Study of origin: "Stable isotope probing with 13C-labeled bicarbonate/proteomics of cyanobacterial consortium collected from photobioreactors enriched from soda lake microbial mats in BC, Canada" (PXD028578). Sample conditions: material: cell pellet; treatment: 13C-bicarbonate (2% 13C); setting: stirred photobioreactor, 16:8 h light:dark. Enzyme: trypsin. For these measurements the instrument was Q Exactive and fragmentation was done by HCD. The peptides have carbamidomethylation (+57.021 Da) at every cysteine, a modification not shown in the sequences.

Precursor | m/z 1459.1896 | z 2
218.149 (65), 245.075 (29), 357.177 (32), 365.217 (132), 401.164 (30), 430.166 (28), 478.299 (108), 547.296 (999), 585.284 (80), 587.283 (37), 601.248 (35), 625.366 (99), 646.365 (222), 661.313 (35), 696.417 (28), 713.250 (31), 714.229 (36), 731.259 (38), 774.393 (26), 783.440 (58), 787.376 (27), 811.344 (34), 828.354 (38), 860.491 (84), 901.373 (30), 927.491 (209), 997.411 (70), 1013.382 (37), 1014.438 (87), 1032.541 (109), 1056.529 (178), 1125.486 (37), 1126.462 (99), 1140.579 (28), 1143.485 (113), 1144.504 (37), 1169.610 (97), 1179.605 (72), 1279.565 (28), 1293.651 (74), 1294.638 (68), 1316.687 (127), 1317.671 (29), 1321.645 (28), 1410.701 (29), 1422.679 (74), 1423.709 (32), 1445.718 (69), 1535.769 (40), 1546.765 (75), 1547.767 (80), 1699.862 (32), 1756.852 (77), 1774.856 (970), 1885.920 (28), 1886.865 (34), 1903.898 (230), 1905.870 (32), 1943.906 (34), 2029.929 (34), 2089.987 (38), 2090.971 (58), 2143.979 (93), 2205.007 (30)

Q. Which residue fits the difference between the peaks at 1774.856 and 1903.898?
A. Observed difference: 129.042. Matching residue: glutamate (E). Residue mass: 129.043.

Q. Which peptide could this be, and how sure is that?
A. {"IAVEGDENWEPMTEFLEGSSAFLFAK": "99%"}

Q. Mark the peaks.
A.
y2 218.149
DE internal 245.075
AVEG internal 357.177
y3 365.217
VEGD internal 401.164
ENW internal 430.166
y4 478.299
b6 585.284
y5 625.366
y7 783.440
b8-NH3 811.344
b8 828.354
y9 927.491
b9-NH3 997.411
b9 1014.438
y10 1056.529
b10-H2O 1125.486
b10-NH3 1126.462
b10 1143.485
y11 1169.610
y12 1316.687
y13 1445.718
y14 1546.765
y14 13C 1547.767
y16-H2O 1756.852
y16 1774.856
y17-H2O 1885.920
y17-NH3 1886.865
y17 1903.898
y18 2089.987

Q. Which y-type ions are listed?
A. y2, y3, y4, y5, y7, y9, y10, y11, y12, y13, y14, y16, y17 and y18.